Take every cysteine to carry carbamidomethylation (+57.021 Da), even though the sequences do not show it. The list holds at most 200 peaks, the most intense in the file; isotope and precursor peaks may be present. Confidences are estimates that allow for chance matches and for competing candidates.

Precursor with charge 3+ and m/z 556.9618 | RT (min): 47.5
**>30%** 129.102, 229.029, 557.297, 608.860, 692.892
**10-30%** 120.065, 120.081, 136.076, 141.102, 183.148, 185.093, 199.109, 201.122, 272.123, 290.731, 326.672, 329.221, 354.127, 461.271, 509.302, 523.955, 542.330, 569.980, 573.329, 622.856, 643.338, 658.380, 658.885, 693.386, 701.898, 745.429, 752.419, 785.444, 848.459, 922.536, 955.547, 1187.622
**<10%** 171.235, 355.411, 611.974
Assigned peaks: y1 +T 120.065, y3 +SM[Oxidation] 354.127, b3 +KSL 329.221, b6 +GVG 542.330, b10++ 509.302, b11++ +Q 573.329, b12++ +V 622.856, b13++ +A 658.380, b14++ +S 701.898, b2-NH3 199.109, b14-H2O++ 692.892, Imm-F 120.081, b13++ isotope 658.885
Best match: KSLGVGFATRQVASM[Oxidation]T
ID confidence: confident, 99%
Formula: C71H121N21O23S | Precursor mass error: -1.7 ppm | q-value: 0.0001 | Source protein: Fatty acid-binding protein, heart (FABP3, P05413) | Protein's organism: Homo sapiens | Order not shown by the fragments: K1-L3, G4-G6, F7-R10

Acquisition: The sample material stems from Homo sapiens. Sample conditions: material: frontal cortex; clinical group: Alzheimer's disease. Digestion of the proteins employed Lys-N. The spectra come from Orbitrap Eclipse, and fragmentation was by HCD.